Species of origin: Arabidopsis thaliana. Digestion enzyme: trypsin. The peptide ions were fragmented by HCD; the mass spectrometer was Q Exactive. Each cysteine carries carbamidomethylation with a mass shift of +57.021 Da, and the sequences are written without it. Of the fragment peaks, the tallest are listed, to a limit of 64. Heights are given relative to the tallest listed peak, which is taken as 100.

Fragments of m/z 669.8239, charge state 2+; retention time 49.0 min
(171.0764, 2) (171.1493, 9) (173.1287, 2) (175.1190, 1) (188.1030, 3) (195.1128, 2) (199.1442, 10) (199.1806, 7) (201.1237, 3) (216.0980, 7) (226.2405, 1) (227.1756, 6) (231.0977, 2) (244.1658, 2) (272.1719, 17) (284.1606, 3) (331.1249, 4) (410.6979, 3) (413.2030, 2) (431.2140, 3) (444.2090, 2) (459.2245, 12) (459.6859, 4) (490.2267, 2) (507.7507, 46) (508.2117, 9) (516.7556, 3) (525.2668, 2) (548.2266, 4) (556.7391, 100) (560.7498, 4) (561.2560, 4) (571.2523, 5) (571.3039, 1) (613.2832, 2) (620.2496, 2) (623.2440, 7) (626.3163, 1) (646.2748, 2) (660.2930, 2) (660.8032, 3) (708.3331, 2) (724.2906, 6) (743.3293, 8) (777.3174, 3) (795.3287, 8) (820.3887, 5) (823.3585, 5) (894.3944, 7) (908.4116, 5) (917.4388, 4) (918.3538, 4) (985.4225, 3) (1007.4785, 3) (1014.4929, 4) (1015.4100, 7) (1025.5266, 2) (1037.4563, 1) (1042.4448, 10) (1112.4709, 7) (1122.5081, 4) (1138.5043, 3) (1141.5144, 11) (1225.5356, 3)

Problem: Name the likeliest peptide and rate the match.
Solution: LLPPPMNHS(+79.97)PR (confidence 99%)

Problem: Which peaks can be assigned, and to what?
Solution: y1 = 175.1190, y2 = 272.1719, y7^2 = 459.6859, y8 = 1015.4100, y8^2 = 508.2117, y9 = 1112.4709, y9^2 = 556.7391, y10^2 = 613.2832, b2 = 227.1756, y7-98 = 820.3887, y7-98^2 = 410.6979, y8-98 = 917.4388, y8-98^2 = 459.2245, y9-98 = 1014.4929, y9-98^2 = 507.7507, y9-17^2 = 548.2266, a2 = 199.1806, int. PP = 195.1128
Apparently also in the isolation window: NTDLADFADNNK/2 at m/z 669.30, with b2 = 216.0980, b3 = 331.1249, b4 = 444.2090, y4 = 490.2267, y6 = 708.3331, y7 = 823.3585, y8 = 894.3944, y9 = 1007.4785, y10 = 1122.5081